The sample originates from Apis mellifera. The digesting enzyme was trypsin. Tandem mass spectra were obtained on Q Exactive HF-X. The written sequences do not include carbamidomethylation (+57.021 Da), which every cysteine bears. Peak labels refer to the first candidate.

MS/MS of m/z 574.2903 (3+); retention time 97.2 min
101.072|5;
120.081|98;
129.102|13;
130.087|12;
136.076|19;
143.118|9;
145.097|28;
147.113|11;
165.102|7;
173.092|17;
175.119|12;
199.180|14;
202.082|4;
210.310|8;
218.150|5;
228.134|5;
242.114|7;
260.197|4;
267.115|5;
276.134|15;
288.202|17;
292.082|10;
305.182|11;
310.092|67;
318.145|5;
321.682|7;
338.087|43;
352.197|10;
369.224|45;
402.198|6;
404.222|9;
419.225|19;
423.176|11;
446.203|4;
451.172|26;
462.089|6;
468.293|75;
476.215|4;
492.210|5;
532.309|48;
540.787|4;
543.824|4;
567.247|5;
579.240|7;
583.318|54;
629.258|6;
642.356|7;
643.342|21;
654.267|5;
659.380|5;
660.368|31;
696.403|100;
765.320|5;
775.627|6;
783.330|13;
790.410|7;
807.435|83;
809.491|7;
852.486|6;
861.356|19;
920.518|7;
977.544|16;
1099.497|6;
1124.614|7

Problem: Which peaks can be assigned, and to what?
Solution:
101.072 → Q immonium
120.081 → F immonium
129.102 → y_1-H2O+
130.087 → y_1-NH3+
136.076 → Y immonium
145.097 → a_2+
147.113 → y_1+
173.092 → b_2+
202.082 → int(NS)
218.150 → y_2+
228.134 → int(IN)
242.114 → b_3-H2O+
276.134 → int(FQ)
305.182 → y_3+
321.682 → y_6-H2O++
402.198 → y_4-NH3+
404.222 → y_7++
419.225 → y_4+
492.210 → b_5-H2O+
532.309 → y_5+
579.240 → b_6-H2O+
642.356 → y_6-H2O+
643.342 → y_6-NH3+
660.368 → y_6+
783.330 → b_8-H2O+
790.410 → y_7-NH3+
807.435 → y_7+
920.518 → y_8+
977.544 → y_9+
1124.614 → y_10+

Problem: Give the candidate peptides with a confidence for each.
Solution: TASSYSFGIFQINSAK (confidence 0.99)

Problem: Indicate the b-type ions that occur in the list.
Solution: b2.